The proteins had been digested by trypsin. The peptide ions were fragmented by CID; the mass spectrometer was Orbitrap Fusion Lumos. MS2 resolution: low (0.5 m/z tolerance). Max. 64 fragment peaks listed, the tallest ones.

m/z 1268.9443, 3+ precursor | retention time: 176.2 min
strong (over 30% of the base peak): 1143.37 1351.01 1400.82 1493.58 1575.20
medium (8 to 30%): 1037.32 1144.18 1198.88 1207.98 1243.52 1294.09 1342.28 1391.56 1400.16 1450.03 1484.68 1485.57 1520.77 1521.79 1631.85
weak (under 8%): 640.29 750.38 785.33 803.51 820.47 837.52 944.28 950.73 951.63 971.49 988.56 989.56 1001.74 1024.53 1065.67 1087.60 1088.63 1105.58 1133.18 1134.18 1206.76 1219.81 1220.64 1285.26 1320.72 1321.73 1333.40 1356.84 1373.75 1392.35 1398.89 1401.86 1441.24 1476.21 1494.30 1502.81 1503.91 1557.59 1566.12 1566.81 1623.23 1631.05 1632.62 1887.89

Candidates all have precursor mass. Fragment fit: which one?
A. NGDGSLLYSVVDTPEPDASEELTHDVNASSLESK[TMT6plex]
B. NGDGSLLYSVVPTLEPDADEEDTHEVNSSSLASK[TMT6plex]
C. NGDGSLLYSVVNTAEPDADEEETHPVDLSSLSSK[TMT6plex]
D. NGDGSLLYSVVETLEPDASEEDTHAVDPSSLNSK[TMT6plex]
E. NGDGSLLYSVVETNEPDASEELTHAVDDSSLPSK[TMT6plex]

C fits best. Per candidate, the matched b and y ions number 14 for A, 12 for B, 25 for C, 10 for D and 12 for E.

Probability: 99%
Peak labels:
m/z 837.52: y6
m/z 950.73: y7
m/z 1065.67: y8
m/z 1398.89: y11
m/z 944.28: y15++
m/z 1001.74: y16++
m/z 1037.32: y17++
m/z 1143.37: y19++
m/z 1207.98: y20++
m/z 1243.52: y21++
m/z 1294.09: y22++
m/z 1351.01: y23++
m/z 1400.16: y24++
m/z 1450.03: y25++
m/z 1493.58: y26++
m/z 1575.20: y27++
m/z 820.47: b8
m/z 1105.58: b11
m/z 1219.81: b12
m/z 1320.72: b13
m/z 1520.77: b15
m/z 1024.53: b20++
m/z 1198.88: y20-H2O++
m/z 640.29: b7-NH3
m/z 803.51: b8-NH3
m/z 988.56: b10-H2O
m/z 1087.60: b11-H2O
m/z 1088.63: b11-NH3
m/z 1373.75: b14-H2O
m/z 1502.81: b15-H2O
m/z 1391.56: b14 or y24-H2O++
m/z 1321.73: b13 iso1
m/z 1521.79: b15 iso1